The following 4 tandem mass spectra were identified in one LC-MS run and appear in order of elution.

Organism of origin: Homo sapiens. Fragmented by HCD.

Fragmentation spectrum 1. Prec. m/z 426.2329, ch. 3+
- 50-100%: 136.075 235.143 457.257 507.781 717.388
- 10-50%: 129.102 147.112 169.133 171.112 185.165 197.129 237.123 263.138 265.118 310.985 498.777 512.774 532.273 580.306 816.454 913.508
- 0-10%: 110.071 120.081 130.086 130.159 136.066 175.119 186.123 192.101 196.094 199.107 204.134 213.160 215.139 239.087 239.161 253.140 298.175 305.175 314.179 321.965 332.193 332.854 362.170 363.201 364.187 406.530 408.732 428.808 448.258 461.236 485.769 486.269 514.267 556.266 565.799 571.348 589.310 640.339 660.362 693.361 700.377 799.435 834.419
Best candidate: VYTPVGKAEQGK
Match confidence: 0.99
Alternatives: none found
Error: -4.2 ppm
Measured neutral mass: 1275.677 Da
Assigned peaks:
y1-18 129.102
y1-17 130.086
imm(Y) 136.075
y1 147.112
int. PV-28 169.133
int. TP-28 171.112
y2-18 186.123
int. PV 197.129
int. TP 199.107
y2 204.134
a2 235.143
int. YT-28 237.123
b2 263.138
int. YT 265.118
int. TPV 298.175
y9(3+) 305.175
y3-18 314.179
y3 332.193
int. YTP 362.170
b3 364.187
b8(2+) 408.732
y9-18(2+) 448.258
y9(2+) 457.257
b4 461.236
y10-18(2+) 498.777
y10(2+) 507.781
y5-18 514.267
y5 532.273
b11(2+) 565.799
y11-18(2+) 580.306
y11(2+) 589.310
y6 660.362
y7 717.388
b8-17 799.435
b8 816.454
y9 913.508

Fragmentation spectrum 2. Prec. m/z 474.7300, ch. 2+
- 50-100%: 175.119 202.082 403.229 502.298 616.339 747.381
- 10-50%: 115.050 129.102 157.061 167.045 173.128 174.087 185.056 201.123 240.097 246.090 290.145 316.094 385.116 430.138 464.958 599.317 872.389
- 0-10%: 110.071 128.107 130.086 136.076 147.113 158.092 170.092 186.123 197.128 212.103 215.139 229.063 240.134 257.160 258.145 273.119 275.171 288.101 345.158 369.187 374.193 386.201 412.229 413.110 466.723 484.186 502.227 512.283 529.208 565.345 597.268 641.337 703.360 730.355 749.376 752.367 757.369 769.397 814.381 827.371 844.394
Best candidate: SNMNVIDR
Match confidence: 0.99
Alternatives: none found
Error: -4.2 ppm
Measured neutral mass: 947.445 Da
Assigned peaks:
y1-17 158.092
a2 174.087
y1 175.119
b2-17 185.056
b2 202.082
int. NM 246.090
y2-17 273.119
y2 290.145
b3-17 316.094
int. MNV 345.158
y6(2+) 374.193
y3-17 386.201
y3 403.229
b4-17 430.138
y4 502.298
b5-17 529.208
y5-17 599.317
y5 616.339
y6-17 730.355
y6 747.381
y7-17 844.394

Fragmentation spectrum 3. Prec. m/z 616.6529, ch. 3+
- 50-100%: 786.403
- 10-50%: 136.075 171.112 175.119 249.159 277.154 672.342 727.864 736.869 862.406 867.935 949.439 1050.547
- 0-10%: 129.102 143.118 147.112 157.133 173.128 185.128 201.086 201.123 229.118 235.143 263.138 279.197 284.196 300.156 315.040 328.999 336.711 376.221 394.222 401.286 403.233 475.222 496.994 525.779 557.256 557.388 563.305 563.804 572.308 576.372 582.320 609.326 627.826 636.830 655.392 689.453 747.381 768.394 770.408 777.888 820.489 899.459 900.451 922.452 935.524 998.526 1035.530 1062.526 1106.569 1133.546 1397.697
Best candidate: IYVEAEQVEDDRLLR
Match confidence: 0.99
Alternatives: none found
Error: -3.0 ppm
Measured neutral mass: 1846.937 Da
Assigned peaks:
imm(Y) 136.075
y1 175.119
int. EA 201.086
int. VE-28 201.123
int. VE 229.118
int. YV-28 235.143
a2 249.159
int. YV 263.138
b2 277.154
y4(2+) 279.197
int. VEA 300.156
y5(2+) 336.711
b3 376.221
y6(2+) 394.222
y3 401.286
y4 557.388
y9-18(2+) 563.305
y9-18(2+)+i 563.804
y9(2+) 572.308
y10-18(2+) 627.826
y10(2+) 636.830
y5-17 655.392
y11(2+) 672.342
y12-18(2+) 727.864
y12(2+) 736.869
y6-17 770.408
y13-17(2+) 777.888
y13(2+) 786.403
y14(2+) 867.935
y7-17 899.459
y8-17 998.526

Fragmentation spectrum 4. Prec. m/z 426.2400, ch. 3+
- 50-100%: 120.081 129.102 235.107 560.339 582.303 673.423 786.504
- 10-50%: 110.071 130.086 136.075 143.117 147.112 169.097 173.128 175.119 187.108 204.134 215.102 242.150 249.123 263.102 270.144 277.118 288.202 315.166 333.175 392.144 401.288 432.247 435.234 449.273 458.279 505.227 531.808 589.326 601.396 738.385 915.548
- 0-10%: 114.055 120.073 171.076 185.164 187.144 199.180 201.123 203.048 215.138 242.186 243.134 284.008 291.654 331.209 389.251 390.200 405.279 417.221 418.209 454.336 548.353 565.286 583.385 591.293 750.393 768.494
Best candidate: VDFELIKVEGK
Match confidence: 0.99
Alternatives: none found
Error: -7.3 ppm
Measured neutral mass: 1275.698 Da
Assigned peaks:
imm(F) 120.081
y1-18 129.102
y1-17 130.086
y1 147.112
a2 187.108
y2 204.134
b2 215.102
int. EL-28 215.138
int. DF-28 235.107
int. IK 242.186
int. EL 243.134
int. FE-28 249.123
int. DF 263.102
int. FE 277.118
y3-18 315.166
y3 333.175
int. FEL 390.200
int. DFE 392.144
y4 432.247
y8-18(2+) 449.273
int. LIKV 454.336
y8(2+) 458.279
int. DFEL 505.227
y9(2+) 531.808
y5 560.339
y10(2+) 589.326
y6 673.423
y7-18 768.494
y7 786.504
y8 915.548